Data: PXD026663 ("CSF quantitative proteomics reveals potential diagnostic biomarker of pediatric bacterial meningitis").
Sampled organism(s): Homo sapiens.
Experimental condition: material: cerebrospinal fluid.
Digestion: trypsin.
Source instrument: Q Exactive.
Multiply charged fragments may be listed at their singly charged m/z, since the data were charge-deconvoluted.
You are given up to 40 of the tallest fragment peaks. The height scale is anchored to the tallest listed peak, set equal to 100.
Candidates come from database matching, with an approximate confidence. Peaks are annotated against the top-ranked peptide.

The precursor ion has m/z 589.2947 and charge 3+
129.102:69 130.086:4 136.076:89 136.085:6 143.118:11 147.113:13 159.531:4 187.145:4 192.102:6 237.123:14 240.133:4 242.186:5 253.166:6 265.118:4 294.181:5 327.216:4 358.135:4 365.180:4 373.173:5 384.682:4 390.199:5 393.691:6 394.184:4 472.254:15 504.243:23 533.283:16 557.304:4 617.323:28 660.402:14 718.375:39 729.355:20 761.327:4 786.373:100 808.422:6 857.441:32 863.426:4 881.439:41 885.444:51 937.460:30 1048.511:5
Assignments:
147.113	y_1 +K
390.199	y_3 +NE
504.243	y_4 +N
617.323	y_5 +L
718.375	y_6 +T
881.439	y_7 +Y
327.216	b_2 +[Carbamidomethyl]-LR
557.304	b_4 +TE
729.355	b_6 +GD
365.180	b_6++
786.373	b_7 +G
393.691	b_7++
885.444	b_8 +V
1048.511	b_9 +Y
129.102	y_1-H2O
130.086	y_1-NH3
373.173	y_3-NH3
863.426	y_7-H2O
384.682	b_7-H2O++
143.118	a_1
237.123	YT-CO internal
265.118	YT internal
358.135	NNE internal
136.076	Imm-Y
Potential peptides:
1. [Carbamidomethyl]-LRTEGDGVYTLNNEK	45%
2. LRTE[Carbamidomethyl]GDGVYTLNNEK	15%
3. LRTEGD[Carbamidomethyl]GVYTLNNEK	10%
The doubt is over which residue is modified.
Observed mass: 1764.862 Da